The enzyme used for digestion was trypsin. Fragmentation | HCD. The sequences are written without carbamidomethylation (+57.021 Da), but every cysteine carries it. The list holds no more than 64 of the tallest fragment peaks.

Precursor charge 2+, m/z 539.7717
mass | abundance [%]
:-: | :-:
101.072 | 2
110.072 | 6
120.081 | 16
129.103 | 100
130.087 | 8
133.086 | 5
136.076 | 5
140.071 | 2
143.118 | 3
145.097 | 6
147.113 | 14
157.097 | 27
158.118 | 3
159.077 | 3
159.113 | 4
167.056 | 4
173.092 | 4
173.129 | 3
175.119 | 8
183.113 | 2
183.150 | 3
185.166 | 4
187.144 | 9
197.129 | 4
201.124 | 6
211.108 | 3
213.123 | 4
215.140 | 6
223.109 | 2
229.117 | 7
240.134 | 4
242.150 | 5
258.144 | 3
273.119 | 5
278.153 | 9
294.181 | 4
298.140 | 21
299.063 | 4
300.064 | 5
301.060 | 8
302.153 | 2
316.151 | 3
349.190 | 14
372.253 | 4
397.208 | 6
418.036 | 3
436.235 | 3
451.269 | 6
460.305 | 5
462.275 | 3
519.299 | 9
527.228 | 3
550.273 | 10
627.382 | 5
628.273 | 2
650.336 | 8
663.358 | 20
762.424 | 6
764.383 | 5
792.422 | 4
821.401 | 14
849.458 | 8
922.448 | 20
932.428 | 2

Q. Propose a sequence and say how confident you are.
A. (carb)-ITGNMGLAMK
Estimated confidence: 99%

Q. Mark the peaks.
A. y1 +K 147.113 | y2 +M 278.153 | y3 +A 349.190 | y4 +L 462.275 | y5 +G 519.299 | y6 +M 650.336 | y7 +N 764.383 | y8 +G 821.401 | y9 +T 922.448 | b1 +(carb)-I 157.097 | b2 +T 258.144 | b9 932.428 | y1-NH3 130.087 | b2-H2O 240.134 | a1 129.103 | internal TG 159.077 | internal GLA 242.150 | internal TGN 273.119 | internal MGL 302.153

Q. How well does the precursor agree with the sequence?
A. m/z calculated: 539.7728. Resulting error: -2.1 ppm.

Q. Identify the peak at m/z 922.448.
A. The peak at m/z 922.448 is the ion y9, which here means the last 9 residues (TGNMGLAMK), charge 1+.

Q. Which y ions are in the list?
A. y1, y2, y3, y4, y5, y6, y7, y8 and y9.